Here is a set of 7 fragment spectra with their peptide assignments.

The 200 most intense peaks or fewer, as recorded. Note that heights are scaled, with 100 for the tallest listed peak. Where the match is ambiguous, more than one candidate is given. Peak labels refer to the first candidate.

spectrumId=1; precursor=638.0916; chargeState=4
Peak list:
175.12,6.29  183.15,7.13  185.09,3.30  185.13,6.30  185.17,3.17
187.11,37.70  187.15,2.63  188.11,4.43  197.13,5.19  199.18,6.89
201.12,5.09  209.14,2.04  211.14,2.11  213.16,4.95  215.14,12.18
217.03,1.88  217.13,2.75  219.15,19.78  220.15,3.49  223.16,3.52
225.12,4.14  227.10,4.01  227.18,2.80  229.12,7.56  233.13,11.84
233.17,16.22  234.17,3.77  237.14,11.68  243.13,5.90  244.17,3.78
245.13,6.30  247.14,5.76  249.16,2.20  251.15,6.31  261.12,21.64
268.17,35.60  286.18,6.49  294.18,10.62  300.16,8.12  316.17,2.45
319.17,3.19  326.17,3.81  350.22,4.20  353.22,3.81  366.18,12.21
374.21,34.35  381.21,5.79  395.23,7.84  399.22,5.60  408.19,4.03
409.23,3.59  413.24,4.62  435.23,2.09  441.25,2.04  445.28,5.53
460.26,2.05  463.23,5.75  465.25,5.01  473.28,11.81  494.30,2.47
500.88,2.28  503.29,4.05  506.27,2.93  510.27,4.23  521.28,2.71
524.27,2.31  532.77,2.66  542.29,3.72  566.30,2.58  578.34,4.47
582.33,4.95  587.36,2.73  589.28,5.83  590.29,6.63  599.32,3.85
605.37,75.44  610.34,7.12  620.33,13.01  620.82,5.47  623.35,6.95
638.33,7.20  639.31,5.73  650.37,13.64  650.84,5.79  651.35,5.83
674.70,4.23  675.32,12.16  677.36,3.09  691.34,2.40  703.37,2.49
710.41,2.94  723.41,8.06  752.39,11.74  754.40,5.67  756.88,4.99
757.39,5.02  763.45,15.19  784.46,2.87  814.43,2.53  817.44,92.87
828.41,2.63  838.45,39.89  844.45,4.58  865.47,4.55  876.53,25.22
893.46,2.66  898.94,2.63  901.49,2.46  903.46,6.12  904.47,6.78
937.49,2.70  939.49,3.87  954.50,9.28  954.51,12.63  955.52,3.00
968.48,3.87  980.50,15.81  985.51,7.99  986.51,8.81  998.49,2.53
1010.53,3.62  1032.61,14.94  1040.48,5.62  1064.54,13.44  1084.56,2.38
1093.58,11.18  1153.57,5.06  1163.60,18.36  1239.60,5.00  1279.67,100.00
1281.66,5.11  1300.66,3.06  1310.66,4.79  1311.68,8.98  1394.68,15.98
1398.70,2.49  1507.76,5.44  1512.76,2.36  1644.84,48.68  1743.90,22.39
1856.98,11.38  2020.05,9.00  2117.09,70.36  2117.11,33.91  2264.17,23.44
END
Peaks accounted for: [(294.18, "y2"), (395.23, "y3"), (605.37, "y5"), (817.44, "y7"), (409.23, "y7^2+"), (954.51, "y8"), (1279.67, "y11"), (1394.68, "y12"), (754.40, "y13^2+"), (1644.84, "y14"), (1743.90, "y15"), (1856.98, "y16"), (2020.05, "y17"), (1010.53, "y17^2+"), (2117.11, "y18"), (2264.17, "y19"), (187.11, "b2"), (286.18, "b3"), (578.34, "b10^2+"), (587.36, "y5-18"), (703.37, "y6-17"), (268.17, "b3-18"), (183.15, "int. PL-28"), (185.17, "int. LV-28"), (187.15, "int. LT-28"), (197.13, "int. LT-18"), (201.12, "int. ID-28"), (209.14, "int. VH-28"), (211.14, "int. PL"), (213.16, "int. LV"), (215.14, "int. LT"), (217.13, "int. FP-28"), (219.15, "int. VF-28"), (223.16, "int. HI-28"), (227.10, "int. PE"), (229.12, "int. ID"), (233.13, "int. PY-28"), (237.14, "int. VH"), (245.13, "int. FP"), (247.14, "int. VF"), (251.15, "int. HI"), (261.12, "int. PY"), (326.17, "int. IDP"), (350.22, "int. LVH"), (366.18, "int. HID"), (374.21, "int. PYL"), (408.19, "int. FPY"), (463.23, "int. HIDP"), (465.25, "int. VHID"), (473.28, "int. PYLV"), (521.28, "int. FPYL"), (524.27, "int. PDPLT"), (610.34, "int. PYLVH"), (188.11, "b2 13C"), (220.15, "int. VF-28 13C")]
Best hit: VSVFPYLVHIDPEVHPDPLTFK (near certain, 99%)

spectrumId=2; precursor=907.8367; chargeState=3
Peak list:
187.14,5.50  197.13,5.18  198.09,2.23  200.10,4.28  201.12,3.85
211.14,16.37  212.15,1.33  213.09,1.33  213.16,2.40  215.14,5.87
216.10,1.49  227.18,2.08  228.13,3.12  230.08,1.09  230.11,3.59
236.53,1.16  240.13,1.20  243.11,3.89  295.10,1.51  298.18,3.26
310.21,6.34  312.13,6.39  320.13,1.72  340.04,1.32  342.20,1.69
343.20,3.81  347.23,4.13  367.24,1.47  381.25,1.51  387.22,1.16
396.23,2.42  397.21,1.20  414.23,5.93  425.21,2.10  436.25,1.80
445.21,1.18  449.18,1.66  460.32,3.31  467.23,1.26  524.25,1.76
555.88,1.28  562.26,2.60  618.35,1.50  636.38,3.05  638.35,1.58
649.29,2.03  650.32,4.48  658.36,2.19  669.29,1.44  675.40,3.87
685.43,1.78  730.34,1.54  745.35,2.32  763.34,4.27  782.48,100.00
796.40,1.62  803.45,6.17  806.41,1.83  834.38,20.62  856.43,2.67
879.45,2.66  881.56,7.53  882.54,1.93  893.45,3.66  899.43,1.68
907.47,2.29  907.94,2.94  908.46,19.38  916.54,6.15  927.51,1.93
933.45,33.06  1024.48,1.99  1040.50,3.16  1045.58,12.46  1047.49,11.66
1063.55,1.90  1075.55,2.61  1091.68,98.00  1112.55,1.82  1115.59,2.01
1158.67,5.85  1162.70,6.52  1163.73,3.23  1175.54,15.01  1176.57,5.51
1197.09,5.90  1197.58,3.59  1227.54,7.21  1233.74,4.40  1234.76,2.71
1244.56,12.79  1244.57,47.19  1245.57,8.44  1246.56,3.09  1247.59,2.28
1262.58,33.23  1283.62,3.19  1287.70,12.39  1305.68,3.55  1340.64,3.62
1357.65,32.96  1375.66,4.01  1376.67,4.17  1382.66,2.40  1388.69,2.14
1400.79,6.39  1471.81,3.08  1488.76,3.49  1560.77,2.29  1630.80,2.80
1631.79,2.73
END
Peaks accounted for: [(347.23, "y3"), (460.32, "y4"), (685.43, "y6"), (782.48, "y7"), (1091.68, "y10"), (1162.70, "y11"), (1233.74, "y12"), (320.13, "b3"), (449.18, "b4"), (562.26, "b5"), (649.29, "b6"), (763.34, "b7"), (834.38, "b8"), (933.45, "b9"), (467.23, "b9^2+"), (1047.49, "b10"), (524.25, "b10^2+"), (1175.54, "b11"), (1262.58, "b12"), (1375.66, "b13"), (1488.76, "b14"), (1630.80, "b16"), (1244.57, "b12-18"), (1357.65, "b13-18"), (187.14, "int. LT-28"), (197.13, "int. VP"), (198.09, "int. QS-18"), (201.12, "int. LS"), (211.14, "int. PL"), (213.16, "int. LV"), (215.14, "int. LT"), (216.10, "int. QS"), (227.18, "int. LL"), (240.13, "int. AAP"), (243.11, "int. NQ"), (310.21, "int. PLV"), (343.20, "int. QLT"), (381.25, "int. APLV"), (636.38, "int. PPQLTV"), (212.15, "int. PL 13C"), (1245.57, "b12-18 13C"), (1376.67, "b13 13C"), (1631.79, "b16 13C")]
Best hit: [Gln->pyro-Glu]-QAHELSNAVNQSLLAAPLVPPQLTVK (near certain, 99%)

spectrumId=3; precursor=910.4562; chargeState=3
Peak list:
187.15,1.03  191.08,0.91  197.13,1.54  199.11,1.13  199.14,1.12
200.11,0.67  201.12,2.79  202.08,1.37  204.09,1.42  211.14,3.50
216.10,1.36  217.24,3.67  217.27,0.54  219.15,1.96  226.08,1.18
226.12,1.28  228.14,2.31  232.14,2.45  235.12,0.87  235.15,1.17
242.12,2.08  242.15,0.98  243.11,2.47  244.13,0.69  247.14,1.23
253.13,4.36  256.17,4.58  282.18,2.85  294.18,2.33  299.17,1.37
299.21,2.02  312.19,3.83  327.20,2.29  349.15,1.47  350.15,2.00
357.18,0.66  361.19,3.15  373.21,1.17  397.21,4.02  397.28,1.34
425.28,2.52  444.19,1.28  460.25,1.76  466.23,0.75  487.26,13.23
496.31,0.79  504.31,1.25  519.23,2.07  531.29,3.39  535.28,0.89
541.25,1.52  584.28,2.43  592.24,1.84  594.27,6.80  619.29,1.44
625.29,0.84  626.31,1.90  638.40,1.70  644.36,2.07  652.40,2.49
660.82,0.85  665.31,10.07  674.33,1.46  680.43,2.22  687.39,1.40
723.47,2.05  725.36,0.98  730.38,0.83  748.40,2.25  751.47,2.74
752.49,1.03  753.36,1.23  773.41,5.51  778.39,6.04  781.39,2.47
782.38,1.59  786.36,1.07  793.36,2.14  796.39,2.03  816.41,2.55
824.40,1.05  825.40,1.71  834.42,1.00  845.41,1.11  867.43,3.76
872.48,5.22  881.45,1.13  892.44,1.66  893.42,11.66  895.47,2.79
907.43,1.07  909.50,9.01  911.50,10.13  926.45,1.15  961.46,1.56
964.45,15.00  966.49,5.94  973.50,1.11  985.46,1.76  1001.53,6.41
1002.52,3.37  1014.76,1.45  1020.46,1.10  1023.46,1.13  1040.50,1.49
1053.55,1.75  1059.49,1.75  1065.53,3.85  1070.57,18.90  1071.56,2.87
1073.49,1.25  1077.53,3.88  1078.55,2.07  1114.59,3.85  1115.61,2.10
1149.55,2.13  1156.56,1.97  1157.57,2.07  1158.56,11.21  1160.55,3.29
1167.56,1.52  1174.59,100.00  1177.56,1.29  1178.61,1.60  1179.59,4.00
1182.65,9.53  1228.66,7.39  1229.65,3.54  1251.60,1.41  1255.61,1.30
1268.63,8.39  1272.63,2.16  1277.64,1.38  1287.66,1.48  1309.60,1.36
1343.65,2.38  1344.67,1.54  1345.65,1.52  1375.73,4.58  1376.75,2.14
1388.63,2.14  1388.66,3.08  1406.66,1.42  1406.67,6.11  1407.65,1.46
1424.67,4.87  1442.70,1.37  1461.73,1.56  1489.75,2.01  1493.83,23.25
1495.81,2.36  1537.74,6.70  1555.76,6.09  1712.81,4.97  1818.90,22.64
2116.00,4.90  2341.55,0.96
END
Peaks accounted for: [(594.27, "y5"), (665.31, "y6"), (778.39, "y7"), (893.42, "y8"), (964.45, "y9"), (1077.53, "y10"), (1174.59, "y11"), (1287.66, "y12"), (1461.73, "y14"), (397.21, "b4"), (748.40, "b7"), (895.47, "b8"), (966.49, "b9"), (1053.55, "b10"), (1268.63, "b12"), (1442.70, "b14"), (1555.76, "b15"), (1157.57, "y11-17"), (1158.56, "y22-17^2+"), (730.38, "b7-18"), (1251.60, "b12-17"), (626.31, "b12-17^2+"), (1424.67, "b14-18"), (201.12, "int. SL"), (202.08, "int. SN"), (211.14, "int. LP"), (216.10, "int. NT"), (282.18, "int. PIA"), (725.36, "int. PEHTIF")]
Best hit: VAPEHTIFASNTSSLPIADIASC[Carbamidomethyl]TAR (near certain, 99%)

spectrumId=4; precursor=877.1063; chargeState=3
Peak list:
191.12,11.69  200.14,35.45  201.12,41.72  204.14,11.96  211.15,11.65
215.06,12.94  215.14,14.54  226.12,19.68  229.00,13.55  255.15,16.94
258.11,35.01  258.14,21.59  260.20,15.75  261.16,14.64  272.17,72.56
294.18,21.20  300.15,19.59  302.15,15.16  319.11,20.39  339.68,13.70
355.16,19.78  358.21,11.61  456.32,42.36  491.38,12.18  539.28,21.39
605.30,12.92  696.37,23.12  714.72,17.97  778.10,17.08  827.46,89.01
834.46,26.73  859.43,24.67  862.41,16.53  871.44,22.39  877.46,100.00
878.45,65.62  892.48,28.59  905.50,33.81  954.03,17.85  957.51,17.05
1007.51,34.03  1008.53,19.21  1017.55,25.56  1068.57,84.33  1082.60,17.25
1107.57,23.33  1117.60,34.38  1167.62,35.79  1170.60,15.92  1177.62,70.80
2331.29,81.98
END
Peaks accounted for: [(294.18, "y2"), (204.14, "y3^2+"), (834.46, "y7"), (905.50, "y8"), (1068.57, "y9"), (1167.62, "y10"), (258.11, "b3"), (862.41, "b9"), (1177.62, "y21-18^2+"), (871.44, "p-17^3+"), (300.15, "int. AEV")]
Best hit: EAGGSYTPVLTEQEVYAEVAQLFK (very likely, 90%)

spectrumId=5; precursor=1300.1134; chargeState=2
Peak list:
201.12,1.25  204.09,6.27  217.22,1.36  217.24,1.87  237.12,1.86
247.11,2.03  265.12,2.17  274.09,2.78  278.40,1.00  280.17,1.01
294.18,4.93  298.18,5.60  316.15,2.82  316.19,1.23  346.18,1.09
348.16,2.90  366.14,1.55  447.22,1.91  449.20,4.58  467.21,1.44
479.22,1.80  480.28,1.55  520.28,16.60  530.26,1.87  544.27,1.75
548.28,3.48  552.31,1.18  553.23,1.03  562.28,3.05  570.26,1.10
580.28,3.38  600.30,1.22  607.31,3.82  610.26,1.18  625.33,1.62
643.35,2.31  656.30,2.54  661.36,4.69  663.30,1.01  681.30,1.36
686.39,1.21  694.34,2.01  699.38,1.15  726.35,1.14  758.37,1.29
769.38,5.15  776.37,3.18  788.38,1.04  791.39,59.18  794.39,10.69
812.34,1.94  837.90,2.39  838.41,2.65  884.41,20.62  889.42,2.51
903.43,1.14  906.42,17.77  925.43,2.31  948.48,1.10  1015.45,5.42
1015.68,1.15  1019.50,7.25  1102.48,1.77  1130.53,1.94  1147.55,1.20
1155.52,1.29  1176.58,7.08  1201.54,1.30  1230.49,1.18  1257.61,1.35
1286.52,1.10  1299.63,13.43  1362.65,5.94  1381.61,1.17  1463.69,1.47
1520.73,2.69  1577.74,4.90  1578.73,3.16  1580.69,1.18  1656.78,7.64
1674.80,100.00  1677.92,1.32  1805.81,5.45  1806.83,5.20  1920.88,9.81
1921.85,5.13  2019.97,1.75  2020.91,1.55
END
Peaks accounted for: [(294.18, "y2"), (520.28, "y4"), (607.31, "y5"), (694.34, "y6"), (791.39, "y7"), (906.42, "y8"), (1019.50, "y9"), (1147.55, "y10"), (1362.65, "y12"), (1463.69, "y13"), (1520.73, "y14"), (1577.74, "y15"), (1674.80, "y16"), (837.90, "y16^2+"), (1805.81, "y17"), (903.43, "y17^2+"), (1920.88, "y18"), (2019.97, "y19"), (316.19, "b3"), (794.39, "b7"), (925.43, "b8"), (1580.69, "b15"), (1130.53, "y10-17"), (1257.61, "y11-18"), (1656.78, "y16-18"), (298.18, "b3-18"), (562.28, "b5-18"), (661.36, "b6-18"), (776.37, "b7-18"), (201.12, "int. TV"), (237.12, "int. TY-28"), (247.11, "int. TY-18"), (265.12, "int. TY"), (316.15, "int. TVD"), (467.21, "int. TTYT"), (1578.73, "y15 13C")]
Best hit: ITTYTVDMPGGTSQQIDPSSPEFK (near certain, 99%)

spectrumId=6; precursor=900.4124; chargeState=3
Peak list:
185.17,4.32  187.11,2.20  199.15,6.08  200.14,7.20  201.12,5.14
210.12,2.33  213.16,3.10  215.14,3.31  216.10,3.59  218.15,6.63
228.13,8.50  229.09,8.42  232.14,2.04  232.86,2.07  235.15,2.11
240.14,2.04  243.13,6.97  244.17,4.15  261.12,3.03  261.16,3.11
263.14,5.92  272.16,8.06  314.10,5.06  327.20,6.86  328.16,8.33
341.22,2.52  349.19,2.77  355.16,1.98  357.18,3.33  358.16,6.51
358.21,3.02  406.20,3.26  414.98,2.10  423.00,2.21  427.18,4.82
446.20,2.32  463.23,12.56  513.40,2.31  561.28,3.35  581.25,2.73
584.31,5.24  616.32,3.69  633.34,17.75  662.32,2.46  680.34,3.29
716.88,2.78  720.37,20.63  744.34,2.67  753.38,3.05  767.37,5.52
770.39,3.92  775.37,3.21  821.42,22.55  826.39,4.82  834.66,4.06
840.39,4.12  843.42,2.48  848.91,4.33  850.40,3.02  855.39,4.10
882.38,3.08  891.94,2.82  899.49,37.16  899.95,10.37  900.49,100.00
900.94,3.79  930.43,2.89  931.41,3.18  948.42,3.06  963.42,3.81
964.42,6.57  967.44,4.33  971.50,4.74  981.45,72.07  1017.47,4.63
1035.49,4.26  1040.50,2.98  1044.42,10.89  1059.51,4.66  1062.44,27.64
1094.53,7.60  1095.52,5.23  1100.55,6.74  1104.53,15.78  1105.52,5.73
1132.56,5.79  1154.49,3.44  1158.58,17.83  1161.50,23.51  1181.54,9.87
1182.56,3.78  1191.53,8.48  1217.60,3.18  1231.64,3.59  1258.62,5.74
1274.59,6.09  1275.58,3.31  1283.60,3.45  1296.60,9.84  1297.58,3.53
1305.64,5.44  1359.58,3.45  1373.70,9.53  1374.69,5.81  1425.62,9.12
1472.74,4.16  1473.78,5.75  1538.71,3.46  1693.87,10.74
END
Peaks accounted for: [(218.15, "y2"), (349.19, "y3"), (463.23, "y4"), (633.34, "y6"), (720.37, "y7"), (821.42, "y8"), (981.45, "y9"), (1094.53, "y10"), (1181.54, "y11"), (1296.60, "y12"), (1425.62, "y13"), (1538.71, "y14"), (199.15, "b2"), (327.20, "b3"), (584.31, "b5"), (744.34, "b6"), (1062.44, "b9"), (1161.50, "b10"), (1274.59, "b11"), (200.14, "y2-18"), (201.12, "y2-17"), (446.20, "y4-17"), (616.32, "y6-17"), (964.42, "y9-17"), (1044.42, "b9-18"), (185.17, "int. VL-28"), (213.16, "int. VL"), (215.14, "int. LE-28"), (228.13, "int. VQ"), (243.13, "int. LE"), (357.18, "int. VQE"), (358.16, "int. LED")]
Best hit: VVQEQC[Carbamidomethyl]C[Carbamidomethyl]SAVLEDSIC[Carbamidomethyl]TSGINMAK (near certain, 99%)

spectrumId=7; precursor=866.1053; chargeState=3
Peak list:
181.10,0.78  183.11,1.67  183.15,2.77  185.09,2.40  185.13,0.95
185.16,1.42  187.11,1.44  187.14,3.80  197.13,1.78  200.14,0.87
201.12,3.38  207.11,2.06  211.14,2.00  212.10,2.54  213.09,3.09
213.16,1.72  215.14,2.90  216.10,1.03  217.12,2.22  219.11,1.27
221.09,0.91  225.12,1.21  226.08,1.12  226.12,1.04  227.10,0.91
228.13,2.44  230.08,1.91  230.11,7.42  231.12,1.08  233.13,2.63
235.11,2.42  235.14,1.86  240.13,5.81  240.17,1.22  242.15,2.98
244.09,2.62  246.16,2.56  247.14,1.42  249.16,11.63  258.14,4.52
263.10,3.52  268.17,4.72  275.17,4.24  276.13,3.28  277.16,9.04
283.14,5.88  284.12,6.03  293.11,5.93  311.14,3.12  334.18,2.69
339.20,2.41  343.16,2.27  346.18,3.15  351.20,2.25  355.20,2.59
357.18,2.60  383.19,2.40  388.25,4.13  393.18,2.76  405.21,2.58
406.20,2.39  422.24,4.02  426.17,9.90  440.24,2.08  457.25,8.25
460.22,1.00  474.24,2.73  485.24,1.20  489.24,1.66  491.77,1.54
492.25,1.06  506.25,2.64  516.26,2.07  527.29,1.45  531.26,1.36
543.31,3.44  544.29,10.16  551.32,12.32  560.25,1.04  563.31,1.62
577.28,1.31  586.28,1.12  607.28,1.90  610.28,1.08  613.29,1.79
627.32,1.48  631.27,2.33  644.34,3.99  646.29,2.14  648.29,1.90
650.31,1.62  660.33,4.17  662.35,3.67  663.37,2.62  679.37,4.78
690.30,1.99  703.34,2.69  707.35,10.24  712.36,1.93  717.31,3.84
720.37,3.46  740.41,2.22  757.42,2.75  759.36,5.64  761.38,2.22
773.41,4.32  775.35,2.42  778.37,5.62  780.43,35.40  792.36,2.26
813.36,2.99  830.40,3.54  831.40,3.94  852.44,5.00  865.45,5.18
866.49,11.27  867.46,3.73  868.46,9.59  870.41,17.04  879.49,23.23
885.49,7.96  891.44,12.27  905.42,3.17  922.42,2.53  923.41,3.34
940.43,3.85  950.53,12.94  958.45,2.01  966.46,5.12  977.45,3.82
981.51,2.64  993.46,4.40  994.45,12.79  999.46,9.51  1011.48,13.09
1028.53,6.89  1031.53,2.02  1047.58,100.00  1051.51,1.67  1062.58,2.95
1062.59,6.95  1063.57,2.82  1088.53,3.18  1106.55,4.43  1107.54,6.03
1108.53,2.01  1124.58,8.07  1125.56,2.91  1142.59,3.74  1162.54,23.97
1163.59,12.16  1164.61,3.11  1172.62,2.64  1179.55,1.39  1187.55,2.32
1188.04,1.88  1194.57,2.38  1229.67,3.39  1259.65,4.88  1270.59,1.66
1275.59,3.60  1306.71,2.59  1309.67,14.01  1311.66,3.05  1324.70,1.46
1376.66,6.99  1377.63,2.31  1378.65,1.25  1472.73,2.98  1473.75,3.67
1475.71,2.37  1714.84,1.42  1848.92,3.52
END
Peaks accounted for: [(275.17, "y2"), (388.25, "y3"), (551.32, "y4"), (679.37, "y5"), (780.43, "y6"), (879.49, "y7"), (440.24, "y7^2+"), (950.53, "y8"), (1047.58, "y9"), (1309.67, "y11"), (1472.73, "y12"), (277.16, "b2"), (720.37, "b6"), (940.43, "b8"), (1011.48, "b9"), (1124.58, "b10"), (258.14, "y2-17"), (662.35, "y5-17"), (1051.51, "y18-18^2+"), (346.18, "b3-18"), (703.34, "b6-17"), (759.36, "b7-18"), (922.42, "b8-18"), (923.41, "b8-17"), (993.46, "b9-18"), (994.45, "b9-17"), (1106.55, "b10-18"), (1107.54, "b10-17"), (1270.59, "b11-17"), (249.16, "a2"), (183.11, "int. SL-18"), (185.09, "int. DP-28"), (185.13, "int. AL"), (200.14, "int. LN-28"), (201.12, "int. SL"), (207.11, "int. YA-28"), (212.10, "int. TQ-18"), (213.09, "int. DP"), (216.10, "int. NE-28"), (221.09, "int. GY"), (226.08, "int. NE-18"), (228.13, "int. LN"), (230.11, "int. TQ"), (235.11, "int. YA"), (242.15, "int. LQ"), (244.09, "int. NE"), (263.10, "int. FD"), (268.17, "int. PAV"), (283.14, "int. YF-28"), (284.12, "int. DPA"), (311.14, "int. YF"), (357.18, "int. LNE"), (383.19, "int. DPAV"), (393.18, "int. TQY"), (405.21, "int. QYL"), (426.17, "int. YFD"), (660.33, "int. PAVTQY"), (231.12, "int. TQ 13C")]
Best hit: IYSLNEGYALYFDPAVTQYLQK (near certain, 99%)

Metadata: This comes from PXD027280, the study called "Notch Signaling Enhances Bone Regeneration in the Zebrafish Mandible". The sample derives from Danio rerio. Homogenized mandible tissue protein (200 µg) digested by FASP with LysC and trypsin, C18 desalted; nanoUPLC 180 min reversed-phase gradient on Q Exactive HF, positive ESI, Top15 data-dependent HCD. The peptides result from digestion with trypsin. Instrument used: Q Exactive HF. Note that fragments of known charge are reported as if singly charged.